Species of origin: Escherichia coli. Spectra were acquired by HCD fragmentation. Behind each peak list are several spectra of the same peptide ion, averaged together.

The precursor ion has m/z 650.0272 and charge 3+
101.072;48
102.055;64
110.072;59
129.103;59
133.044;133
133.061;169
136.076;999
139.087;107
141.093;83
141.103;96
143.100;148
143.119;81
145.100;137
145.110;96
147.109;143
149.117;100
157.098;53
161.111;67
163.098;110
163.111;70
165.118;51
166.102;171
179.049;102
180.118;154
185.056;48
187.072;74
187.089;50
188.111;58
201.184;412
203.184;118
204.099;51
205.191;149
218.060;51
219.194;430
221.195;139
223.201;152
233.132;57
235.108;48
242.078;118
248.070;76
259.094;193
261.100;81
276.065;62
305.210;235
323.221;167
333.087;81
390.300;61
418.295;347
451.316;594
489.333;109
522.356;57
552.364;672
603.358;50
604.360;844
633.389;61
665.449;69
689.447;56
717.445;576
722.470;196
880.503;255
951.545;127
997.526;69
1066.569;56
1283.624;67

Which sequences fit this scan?
(itraq8)-IADIYAN(deam)C(cam)GITK(itraq8)
Chance of being right: 99%

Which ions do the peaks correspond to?
133.04 is immonium C(cam), 136.08 is immonium Y, 187.07 is int AD, 218.06 is int C(cam)G, 235.11 is int YA, 248.07 is int N(deam)C(cam)-CO, 276.07 is int N(deam)C(cam), 305.21 is cleaved tag, 333.09 is int N(deam)C(cam)G, 390.30 is a1, 418.30 is b1, 451.32 is y1, 489.33 is b2, 552.36 is y2, 604.36 is b3, 665.45 is y3, 689.45 is a4, 717.45 is b4, 722.47 is y4, 880.50 is b5, 951.55 is b6, 997.53 is y6, 1066.57 is b7, 1283.62 is b9

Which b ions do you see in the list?
b1, b2, b3, b4, b5, b6, b7 and b9.

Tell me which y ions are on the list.
y1, y2, y3, y4 and y6.